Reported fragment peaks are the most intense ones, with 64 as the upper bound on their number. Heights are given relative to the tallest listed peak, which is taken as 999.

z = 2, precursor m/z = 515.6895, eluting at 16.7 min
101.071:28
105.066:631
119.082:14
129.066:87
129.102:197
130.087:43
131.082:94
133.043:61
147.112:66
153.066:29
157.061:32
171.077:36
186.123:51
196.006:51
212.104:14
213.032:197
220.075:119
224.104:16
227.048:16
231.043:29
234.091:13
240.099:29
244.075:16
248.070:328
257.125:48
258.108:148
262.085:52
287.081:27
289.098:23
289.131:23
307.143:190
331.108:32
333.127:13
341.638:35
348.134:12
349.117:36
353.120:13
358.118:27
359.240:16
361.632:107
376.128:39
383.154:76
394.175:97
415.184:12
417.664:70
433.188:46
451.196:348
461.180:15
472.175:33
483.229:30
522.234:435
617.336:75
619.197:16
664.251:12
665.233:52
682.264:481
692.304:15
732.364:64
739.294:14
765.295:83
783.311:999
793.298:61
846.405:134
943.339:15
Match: SC(cam)TC(cam)AGSC(cam)K - 99%
Formula: C36H63N13O16S3
Error: -3.2 ppm
Residues whose order the peaks leave open: none
Ion assignments:
101.071:28 "internal AG-CO"
105.066:631 "?"
119.082:14 "?"
129.066:87 "internal AG"
129.102:197 "y1-H2O"
130.087:43 "y1-NH3"
131.082:94 "?"
133.043:61 "imm C(cam)"
147.112:66 "y1"
153.066:29 "?"
157.061:32 "?"
171.077:36 "?"
186.123:51 "?"
196.006:51 "?"
212.104:14 "?"
213.032:197 "?"
220.075:119 "a2"
224.104:16 "?"
227.048:16 "?"
231.043:29 "?"
234.091:13 "internal C(cam)T-CO"
240.099:29 "?"
244.075:16 "internal C(cam)T-H2O"
248.070:328 "b2"
257.125:48 "?"
258.108:148 "?"
262.085:52 "internal C(cam)T"
287.081:27 "?"
289.098:23 "internal C(cam)AG"
289.131:23 "y2-H2O"
307.143:190 "y2"
331.108:32 "b3-H2O"
333.127:13 "?"
341.638:35 "y6++"
348.134:12 "?"
349.117:36 "b3"
353.120:13 "?"
358.118:27 "?"
359.240:16 "?"
361.632:107 "?"
376.128:39 "internal C(cam)AGS"
383.154:76 "y7-H2O++"
394.175:97 "y3"
415.184:12 "?"
417.664:70 "?"
433.188:46 "y4-H2O"
451.196:348 "y4"
461.180:15 "?"
472.175:33 "y8++"
483.229:30 "?"
522.234:435 "y5"
617.336:75 "?"
619.197:16 "b6-H2O"
664.251:12 "y6-H2O"
665.233:52 "y6-NH3"
682.264:481 "y6"
692.304:15 "?"
732.364:64 "?"
739.294:14 "?"
765.295:83 "y7-H2O"
783.311:999 "y7"
793.298:61 "?"
846.405:134 "?"
943.339:15 "y8"

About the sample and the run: Taxon: Homo sapiens. The sample: material: cell line; strain: PEO1. Acquired with HCD fragmentation.